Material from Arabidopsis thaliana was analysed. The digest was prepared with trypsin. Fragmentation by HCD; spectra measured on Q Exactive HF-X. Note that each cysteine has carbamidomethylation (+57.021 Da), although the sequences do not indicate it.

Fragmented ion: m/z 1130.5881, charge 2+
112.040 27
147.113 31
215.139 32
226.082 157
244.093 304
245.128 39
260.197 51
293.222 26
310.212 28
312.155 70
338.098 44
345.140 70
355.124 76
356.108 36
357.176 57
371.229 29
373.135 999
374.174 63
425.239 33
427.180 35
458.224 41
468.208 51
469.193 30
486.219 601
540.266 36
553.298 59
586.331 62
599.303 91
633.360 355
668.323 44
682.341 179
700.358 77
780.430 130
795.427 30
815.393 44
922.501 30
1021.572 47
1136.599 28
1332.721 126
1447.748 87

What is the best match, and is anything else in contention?
1. (ac)-SNELLTIDPVDLQFPFELK (prob. 99%)

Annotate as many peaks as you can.
b3 at 373.135, b4 at 486.219, y5 at 633.360, b2 at 244.093, b6-H2O at 682.341, b2-H2O at 226.082, y6 at 780.430, y11 at 1332.721, b5 at 599.303, y12 at 1447.748, b6 at 700.358, b3-H2O at 355.124, int DPV at 312.155, a3 at 345.140, int PFE at 374.174, int PVDLQ at 553.298, int NEL at 357.176, b4-H2O at 468.208, y2 at 260.197, y8 at 1021.572, a4 at 458.224, int FP at 245.128, b3-NH3 at 356.108, int DPVD at 427.180, int IDPV at 425.239, int LT at 215.139, y1 at 147.113, b4-NH3 at 469.193, b7-H2O at 795.427, y3-H2O at 371.229, y9 at 1136.599

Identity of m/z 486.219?
The peak at m/z 486.219 comes from b4, that is, the first 4 residues (SNEL), charge 1+.

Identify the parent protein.
Vesicle-associated protein 1-2 (PVA12, Q9SHC8), residues 2 to 20.